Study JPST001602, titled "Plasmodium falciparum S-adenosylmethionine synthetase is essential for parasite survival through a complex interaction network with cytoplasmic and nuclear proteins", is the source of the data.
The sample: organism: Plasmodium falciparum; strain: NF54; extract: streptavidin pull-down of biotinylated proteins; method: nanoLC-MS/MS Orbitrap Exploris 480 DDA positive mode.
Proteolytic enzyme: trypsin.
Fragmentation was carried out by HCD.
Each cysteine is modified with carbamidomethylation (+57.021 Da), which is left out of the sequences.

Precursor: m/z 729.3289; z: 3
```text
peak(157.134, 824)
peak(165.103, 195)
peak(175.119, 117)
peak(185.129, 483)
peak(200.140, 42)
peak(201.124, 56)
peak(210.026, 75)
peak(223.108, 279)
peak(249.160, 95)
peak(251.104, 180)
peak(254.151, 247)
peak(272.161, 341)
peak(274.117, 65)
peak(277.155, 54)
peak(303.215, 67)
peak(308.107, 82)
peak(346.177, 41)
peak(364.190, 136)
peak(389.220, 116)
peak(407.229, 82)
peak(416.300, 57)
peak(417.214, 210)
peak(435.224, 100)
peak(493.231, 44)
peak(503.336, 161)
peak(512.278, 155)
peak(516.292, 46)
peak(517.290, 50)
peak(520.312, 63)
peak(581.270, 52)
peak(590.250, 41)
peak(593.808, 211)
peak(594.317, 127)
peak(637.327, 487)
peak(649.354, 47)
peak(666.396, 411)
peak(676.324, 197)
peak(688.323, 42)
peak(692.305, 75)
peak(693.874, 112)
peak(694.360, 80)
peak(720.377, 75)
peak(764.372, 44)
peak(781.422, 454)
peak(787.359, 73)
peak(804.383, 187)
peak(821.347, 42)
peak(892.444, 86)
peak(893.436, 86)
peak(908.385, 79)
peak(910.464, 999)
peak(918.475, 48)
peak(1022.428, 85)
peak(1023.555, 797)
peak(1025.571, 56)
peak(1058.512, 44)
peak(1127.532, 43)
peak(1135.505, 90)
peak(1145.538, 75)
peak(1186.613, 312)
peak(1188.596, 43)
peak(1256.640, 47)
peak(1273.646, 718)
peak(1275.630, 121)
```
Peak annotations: 175.119 (y1), 1135.505 (y10), 1022.428 (y9), 308.107 (b2), 908.385 (y8), 692.305 (y6), 821.347 (y7)
Rank 1: FCSWVDQKLNSEGMEEAR, 90%
Mods: only the fixed ones
Monoisotopic mass: 2184.9568 Da
Precursor mass error: +3.7 ppm
Share of listed intensity explained: 5%
Cleavages seen: 7 of 17
Measured neutral mass: 2184.965 Da
Apparently also in the isolation window: ALSYLEDYSLRK, 2+, precursor 729.39. Ions: 185.129 (b2), 272.161 (b3), 303.215 (y2), 416.300 (y3), 435.224 (b4), 666.396 (y5), 781.422 (y6), 910.464 (y7), 1023.555 (y8), 1186.613 (y9), 1273.646 (y10)